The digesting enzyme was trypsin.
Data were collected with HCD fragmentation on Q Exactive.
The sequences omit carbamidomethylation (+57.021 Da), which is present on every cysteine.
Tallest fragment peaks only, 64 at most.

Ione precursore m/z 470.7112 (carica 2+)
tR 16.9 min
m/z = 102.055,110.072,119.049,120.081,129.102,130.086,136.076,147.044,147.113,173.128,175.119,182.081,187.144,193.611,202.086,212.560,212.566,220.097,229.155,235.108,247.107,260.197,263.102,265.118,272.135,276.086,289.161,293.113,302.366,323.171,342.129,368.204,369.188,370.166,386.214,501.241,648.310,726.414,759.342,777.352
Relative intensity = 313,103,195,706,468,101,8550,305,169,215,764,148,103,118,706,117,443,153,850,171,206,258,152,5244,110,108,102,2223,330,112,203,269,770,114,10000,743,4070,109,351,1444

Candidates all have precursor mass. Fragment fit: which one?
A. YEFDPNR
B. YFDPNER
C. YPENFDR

Candidate A: YEFDPNR. For the b and y ions, the match counts are 7 for A, 2 for B and 2 for C.

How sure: 99%
Fragment assignments: 102.06 = imm(E), 120.08 = imm(F), 136.08 = imm(Y), 175.12 = y1, 235.11 = int FD-CO, 263.10 = int FD, 265.12 = a2, 272.14 = y2-NH3, 289.16 = y2, 293.11 = b2, 368.20 = y3-H2O, 369.19 = y3-NH3, 386.21 = y3, 501.24 = y4, 648.31 = y5, 759.34 = y6-H2O, 777.35 = y6